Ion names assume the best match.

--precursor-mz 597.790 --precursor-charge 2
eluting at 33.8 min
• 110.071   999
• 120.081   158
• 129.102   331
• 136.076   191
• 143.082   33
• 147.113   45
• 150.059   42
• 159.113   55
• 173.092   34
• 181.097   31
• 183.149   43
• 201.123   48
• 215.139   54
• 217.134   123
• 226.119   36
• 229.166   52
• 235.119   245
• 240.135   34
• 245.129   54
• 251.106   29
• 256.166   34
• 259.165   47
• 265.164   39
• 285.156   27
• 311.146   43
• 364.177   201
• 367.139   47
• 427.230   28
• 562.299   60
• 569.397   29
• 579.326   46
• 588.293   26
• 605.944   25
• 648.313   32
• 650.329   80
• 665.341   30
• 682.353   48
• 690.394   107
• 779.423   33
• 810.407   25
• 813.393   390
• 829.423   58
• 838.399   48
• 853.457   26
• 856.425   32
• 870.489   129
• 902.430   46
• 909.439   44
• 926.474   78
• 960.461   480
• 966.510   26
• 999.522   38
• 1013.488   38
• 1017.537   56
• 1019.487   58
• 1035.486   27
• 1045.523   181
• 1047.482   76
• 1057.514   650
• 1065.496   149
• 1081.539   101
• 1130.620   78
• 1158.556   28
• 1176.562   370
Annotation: imm H = 110.071, imm F = 120.081, imm Y = 136.076, int. AA = 143.082, y(1) = 150.059, int. AT = 173.092, int. PF-CO = 217.134, b(2) = 235.119, int. PF = 245.129, y(2) = 251.106, b(3)-H2O = 364.177, y(6) = 650.329, int. PFYTR = 665.341, y(7) = 813.393, y(8) = 960.461, b(9) = 1045.523, y(9) = 1057.514
Candidates:
1. HPFYTRAATM (0.99)
Formula: C54H79N15O14S | Calculated monoisotopic mass: 1193.5652 Da | Intensity explained: 57% | Measured neutral mass: 1193.565 Da

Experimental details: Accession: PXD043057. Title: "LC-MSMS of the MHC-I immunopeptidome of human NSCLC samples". The analysed material came from Homo sapiens. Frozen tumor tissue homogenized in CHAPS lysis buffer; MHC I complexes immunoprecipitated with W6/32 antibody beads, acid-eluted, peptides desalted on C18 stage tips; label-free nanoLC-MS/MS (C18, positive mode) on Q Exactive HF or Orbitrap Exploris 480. Sample conditions: material: lung tumor tissue; clinical group: non-small cell lung carcinoma; extract: MHC class I immunoprecipitation (W6/32), eluted peptides. Undigested sample; no protease applied.